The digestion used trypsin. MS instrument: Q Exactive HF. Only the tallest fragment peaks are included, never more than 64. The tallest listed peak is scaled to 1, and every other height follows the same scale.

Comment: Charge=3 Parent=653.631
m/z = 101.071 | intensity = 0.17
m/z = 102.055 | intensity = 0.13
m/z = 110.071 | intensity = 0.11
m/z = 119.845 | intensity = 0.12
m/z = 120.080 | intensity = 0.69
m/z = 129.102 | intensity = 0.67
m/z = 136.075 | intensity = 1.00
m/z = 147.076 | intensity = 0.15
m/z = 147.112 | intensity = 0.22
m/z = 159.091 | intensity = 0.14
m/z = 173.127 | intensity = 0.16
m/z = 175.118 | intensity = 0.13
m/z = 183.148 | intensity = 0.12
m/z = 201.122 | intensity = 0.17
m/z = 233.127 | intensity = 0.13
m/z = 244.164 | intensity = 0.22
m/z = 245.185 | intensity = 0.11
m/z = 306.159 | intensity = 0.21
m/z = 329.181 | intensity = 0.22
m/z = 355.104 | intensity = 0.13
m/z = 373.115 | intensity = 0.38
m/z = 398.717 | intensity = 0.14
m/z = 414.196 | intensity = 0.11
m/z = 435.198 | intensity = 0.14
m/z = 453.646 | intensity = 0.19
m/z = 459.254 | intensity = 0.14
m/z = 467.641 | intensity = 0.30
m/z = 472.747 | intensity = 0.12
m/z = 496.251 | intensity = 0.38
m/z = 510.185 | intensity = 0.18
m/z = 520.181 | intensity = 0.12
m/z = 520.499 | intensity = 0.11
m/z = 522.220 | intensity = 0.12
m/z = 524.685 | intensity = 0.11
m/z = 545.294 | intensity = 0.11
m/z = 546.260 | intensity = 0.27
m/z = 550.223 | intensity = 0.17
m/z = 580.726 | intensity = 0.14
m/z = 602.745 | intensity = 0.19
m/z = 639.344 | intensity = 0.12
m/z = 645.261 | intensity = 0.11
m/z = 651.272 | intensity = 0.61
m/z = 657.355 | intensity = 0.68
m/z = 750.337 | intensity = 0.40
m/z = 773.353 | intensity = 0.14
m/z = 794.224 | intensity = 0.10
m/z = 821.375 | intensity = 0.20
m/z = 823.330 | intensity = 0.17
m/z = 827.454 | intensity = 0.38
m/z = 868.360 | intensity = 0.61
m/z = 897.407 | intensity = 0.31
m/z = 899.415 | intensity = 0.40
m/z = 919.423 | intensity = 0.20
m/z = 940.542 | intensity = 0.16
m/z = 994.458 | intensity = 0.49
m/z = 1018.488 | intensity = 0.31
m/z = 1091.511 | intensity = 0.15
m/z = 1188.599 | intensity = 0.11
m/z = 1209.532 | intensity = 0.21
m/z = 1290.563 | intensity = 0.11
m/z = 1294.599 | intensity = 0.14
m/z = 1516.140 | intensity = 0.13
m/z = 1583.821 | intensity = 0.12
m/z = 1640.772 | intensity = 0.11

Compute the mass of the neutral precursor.
Neutral mass: 1957.871 Da; formula: (m/z − 1.00728) × 3.

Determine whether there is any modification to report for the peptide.
Yes, the peptide carries carbamidomethylation on C6.

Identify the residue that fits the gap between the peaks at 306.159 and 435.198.
Delta = 129.039; match: glutamate (E) (residue mass 129.043).

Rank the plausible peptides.
KGYFPC[+57.0215]DPPFVTDEMR
Confidence in the match: high

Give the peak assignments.
Y immonium = 136.075 | F immonium = 120.080 | b7 = 868.360 | y5 = 651.272 | y8 = 994.458 | y6 = 750.337 | int(PC[+57.0215]D) = 373.115 | b4 = 496.251 | y7 = 897.407 | y9^2+ = 546.260 | b10 = 1209.532 | y2 = 306.159 | y4 = 550.223 | y9 = 1091.511 | y3 = 435.198 | E immonium = 102.055 | y1 = 175.118 | int(FPC[+57.0215]D) = 520.181
Probably mixed in: KPGPDNYFVLGLPTGGTPK (3+), giving y1 = 147.112 | y2 = 244.164 | y5 = 459.254 | y7 = 657.355 | y9 = 827.454 | b8 = 919.423 | y10 = 940.542 | b9 = 1018.488 | b11 = 1188.599